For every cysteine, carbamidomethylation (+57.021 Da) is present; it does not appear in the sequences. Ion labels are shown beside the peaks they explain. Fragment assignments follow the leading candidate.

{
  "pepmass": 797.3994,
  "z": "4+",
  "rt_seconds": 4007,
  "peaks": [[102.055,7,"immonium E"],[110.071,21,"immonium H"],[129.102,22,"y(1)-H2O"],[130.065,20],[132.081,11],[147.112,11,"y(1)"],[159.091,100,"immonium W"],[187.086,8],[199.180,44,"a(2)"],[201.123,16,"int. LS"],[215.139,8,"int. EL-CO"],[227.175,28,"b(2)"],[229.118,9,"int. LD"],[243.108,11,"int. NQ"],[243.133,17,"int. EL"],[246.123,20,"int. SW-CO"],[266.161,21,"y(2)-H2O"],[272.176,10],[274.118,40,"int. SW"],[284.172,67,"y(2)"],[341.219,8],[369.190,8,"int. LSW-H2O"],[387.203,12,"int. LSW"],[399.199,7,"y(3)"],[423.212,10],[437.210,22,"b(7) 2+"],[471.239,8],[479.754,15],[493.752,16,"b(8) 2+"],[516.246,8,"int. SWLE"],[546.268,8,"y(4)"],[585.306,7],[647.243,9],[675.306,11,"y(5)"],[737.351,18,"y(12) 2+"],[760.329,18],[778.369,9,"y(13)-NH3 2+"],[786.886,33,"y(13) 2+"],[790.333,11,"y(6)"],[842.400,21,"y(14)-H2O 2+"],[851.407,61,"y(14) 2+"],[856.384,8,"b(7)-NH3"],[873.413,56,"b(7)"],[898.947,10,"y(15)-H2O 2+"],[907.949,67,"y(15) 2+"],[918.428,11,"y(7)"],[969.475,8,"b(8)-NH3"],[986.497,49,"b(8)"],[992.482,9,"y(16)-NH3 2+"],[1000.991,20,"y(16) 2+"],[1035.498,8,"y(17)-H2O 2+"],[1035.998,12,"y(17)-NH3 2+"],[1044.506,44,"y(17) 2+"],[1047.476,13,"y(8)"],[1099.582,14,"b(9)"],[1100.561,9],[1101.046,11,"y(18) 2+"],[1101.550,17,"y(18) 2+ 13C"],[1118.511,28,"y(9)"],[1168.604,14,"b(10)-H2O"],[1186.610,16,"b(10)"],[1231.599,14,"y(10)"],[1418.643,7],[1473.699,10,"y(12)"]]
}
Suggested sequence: ILDKCNELLSWLEVNQLAEKDEFDHK (confidence 0.99)
Matched intensity: 89%
Species: Homo sapiens
Measured neutral mass: 3185.568 Da
Stretches of unproven order: D3-E7, N15-Q16

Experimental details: Sample source (organism): Homo sapiens. Conditions of this sample: material: ejaculated spermatozoa. The protease here was trypsin. MS/MS fragmentation: HCD.